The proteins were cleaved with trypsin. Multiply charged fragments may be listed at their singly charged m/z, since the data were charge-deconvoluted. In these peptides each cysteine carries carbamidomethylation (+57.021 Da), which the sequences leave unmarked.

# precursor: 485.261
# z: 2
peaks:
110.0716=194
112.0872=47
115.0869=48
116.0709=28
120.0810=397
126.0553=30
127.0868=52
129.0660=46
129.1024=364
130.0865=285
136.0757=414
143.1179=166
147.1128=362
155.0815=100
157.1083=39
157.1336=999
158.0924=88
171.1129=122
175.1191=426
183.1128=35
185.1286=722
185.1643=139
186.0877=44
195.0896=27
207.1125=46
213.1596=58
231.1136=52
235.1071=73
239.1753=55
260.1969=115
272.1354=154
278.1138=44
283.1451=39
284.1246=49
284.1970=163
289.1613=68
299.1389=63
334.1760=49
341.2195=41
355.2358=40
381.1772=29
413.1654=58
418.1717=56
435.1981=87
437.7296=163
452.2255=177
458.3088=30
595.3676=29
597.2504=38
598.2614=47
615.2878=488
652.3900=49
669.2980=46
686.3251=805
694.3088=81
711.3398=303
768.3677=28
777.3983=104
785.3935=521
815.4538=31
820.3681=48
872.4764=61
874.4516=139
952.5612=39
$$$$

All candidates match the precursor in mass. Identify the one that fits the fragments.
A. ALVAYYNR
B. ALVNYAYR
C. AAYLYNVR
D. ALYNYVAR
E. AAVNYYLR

Candidate A: ALVAYYNR. Looking at matched b and y ions, we get 9 for A, 5 for B, 1 for C, 3 for D and 1 for E.

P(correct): 0.99
Identified fragments: 175.1191 (y1), 289.1613 (y2), 452.2255 (y3), 615.2878 (y4), 686.3251 (y5), 785.3935 (y6), 185.1286 (b2), 284.1970 (b3), 355.2358 (b4), 157.1083 (y1-H2O), 158.0924 (y1-NH3), 272.1354 (y2-NH3), 435.1981 (y3-NH3), 598.2614 (y4-NH3), 669.2980 (y5-NH3), 768.3677 (y6-NH3), 777.3983 (b7-H2O), 157.1336 (a2), 143.1179 (int. VA-CO), 171.1129 (int. VA), 185.1643 (int. LV-CO), 207.1125 (int. AY-CO), 213.1596 (int. LV), 235.1071 (int. AY), 278.1138 (int. YN), 334.1760 (int. VAY), 112.0872 (immonium R-NH3), 136.0757 (immonium Y)